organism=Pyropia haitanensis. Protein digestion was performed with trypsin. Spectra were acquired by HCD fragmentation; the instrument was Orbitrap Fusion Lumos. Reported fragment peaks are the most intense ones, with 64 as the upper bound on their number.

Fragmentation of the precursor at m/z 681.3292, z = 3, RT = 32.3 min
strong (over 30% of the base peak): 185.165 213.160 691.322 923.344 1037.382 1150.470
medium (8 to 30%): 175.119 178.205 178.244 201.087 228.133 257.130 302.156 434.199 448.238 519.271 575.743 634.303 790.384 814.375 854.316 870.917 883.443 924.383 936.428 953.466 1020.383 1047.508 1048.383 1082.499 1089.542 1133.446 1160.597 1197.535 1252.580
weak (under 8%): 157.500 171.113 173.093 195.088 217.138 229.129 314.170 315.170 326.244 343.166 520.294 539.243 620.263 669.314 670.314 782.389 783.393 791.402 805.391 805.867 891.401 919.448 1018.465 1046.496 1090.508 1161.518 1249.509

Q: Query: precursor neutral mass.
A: Taking the proton mass 1.00728 off the m/z and then multiplying by 3 gives 2040.966 Da.

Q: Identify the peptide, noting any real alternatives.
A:
1. GIMIGTGSKDEYVGDAAMAR - 0.99

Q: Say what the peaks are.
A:
m/z 691.32: y7
m/z 814.38: y16^2+
m/z 790.38: y8
m/z 519.27: y5
m/z 1197.54: y11
m/z 870.92: y17^2+
m/z 175.12: y1
m/z 302.16: b3
m/z 953.47: y9
m/z 936.43: y18^2+
m/z 634.30: y6
m/z 1082.50: y10
m/z 448.24: y4
m/z 1089.54: b11
m/z 1252.58: b12
m/z 805.87: y16-NH3^2+
m/z 171.11: b2
m/z 229.13: y2-NH3

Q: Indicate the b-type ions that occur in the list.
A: b2, b3, b11 and b12.

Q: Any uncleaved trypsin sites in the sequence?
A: 1: after K9.

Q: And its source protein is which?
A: Uncharacterized protein (I4F81_008167, A0ACC3C7A1, Pyropia yezoensis), residues 40 to 59.